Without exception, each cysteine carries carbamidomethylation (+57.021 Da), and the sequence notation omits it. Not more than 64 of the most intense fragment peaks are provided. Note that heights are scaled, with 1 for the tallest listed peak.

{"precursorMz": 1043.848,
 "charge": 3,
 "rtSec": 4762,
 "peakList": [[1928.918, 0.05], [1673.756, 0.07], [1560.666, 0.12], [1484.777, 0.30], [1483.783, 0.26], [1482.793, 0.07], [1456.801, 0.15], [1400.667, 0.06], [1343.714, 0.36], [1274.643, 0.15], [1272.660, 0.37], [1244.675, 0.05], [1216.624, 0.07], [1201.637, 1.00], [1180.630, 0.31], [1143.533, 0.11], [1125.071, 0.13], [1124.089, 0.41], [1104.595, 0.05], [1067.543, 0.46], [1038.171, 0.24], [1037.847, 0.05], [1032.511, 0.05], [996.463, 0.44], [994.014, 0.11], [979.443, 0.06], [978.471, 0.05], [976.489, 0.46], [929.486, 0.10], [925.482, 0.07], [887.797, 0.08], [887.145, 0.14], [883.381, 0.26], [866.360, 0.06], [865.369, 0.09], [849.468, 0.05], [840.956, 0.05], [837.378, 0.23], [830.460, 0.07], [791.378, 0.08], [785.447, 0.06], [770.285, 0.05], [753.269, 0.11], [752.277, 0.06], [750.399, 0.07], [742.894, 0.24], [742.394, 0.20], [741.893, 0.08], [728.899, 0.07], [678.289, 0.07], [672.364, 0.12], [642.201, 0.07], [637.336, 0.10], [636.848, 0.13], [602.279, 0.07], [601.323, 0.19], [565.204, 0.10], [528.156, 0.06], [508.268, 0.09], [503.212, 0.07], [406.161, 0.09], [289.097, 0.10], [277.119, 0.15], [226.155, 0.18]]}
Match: (-17.03)-QEDDGNKLIFECQLLAAPKPEIEWFR [very high, 99%]
Molecular formula: C142H213N35O43S | Calculated monoisotopic mass: 3128.5277 Da | Cleavages seen: 18 of 25 | Source protein: non-specific serine/threonine protein kinase (PSYICH_LOCUS4557, A0A9P0CR31) | Location: 19-44 | Measured neutral mass: 3128.522 Da
Fragment assignments: 508.268 is y3 +WFR | 750.399 is y5 +IE | 976.489 is y7 +PE | 1104.595 is y8 +K | 1201.637 is y9 +P | 601.323 is y9 2+ | 1272.660 is y10 +A | 636.848 is y10 2+ | 1343.714 is y11 +A | 672.364 is y11 2+ | 1456.801 is y12 +L | 728.899 is y12 2+ | 785.447 is y13 2+ +L | 849.468 is y14 2+ +Q | 929.486 is y15 2+ +C | 994.014 is y16 2+ +E | 1067.543 is y17 2+ +F | 1124.089 is y18 2+ +I | 1180.630 is y19 2+ +L | 1244.675 is y20 2+ +K | 925.482 is y23 3+ +DGN | 528.156 is b5 | 642.201 is b6 +N | 770.285 is b7 +K | 883.381 is b8 +L | 996.463 is b9 +I | 1143.533 is b10 +F | 1560.666 is b13 +ECQ | 1673.756 is b14 +L | 837.378 is b14 2+ | 1928.918 is b17 +LAA | 840.956 is y14-NH3 2+ | 752.277 is b7-H2O | 753.269 is b7-NH3 | 865.369 is b8-H2O | 866.360 is b8-NH3 | 979.443 is b9-NH3 | 1037.847 is p-H2O 3+ | 1038.171 is p-NH3 3+ | 226.155 is internal PK | 277.119 is internal FE | 289.097 is internal CQ | 565.204 is internal FECQ

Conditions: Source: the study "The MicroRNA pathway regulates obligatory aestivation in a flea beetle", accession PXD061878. This sample is of Psylliodes chrysocephalus origin. Recorded for this sample: material: whole body, adult females (pool of 4). Enzyme: trypsin. The instrument was Q Exactive, and the fragmentation method was HCD.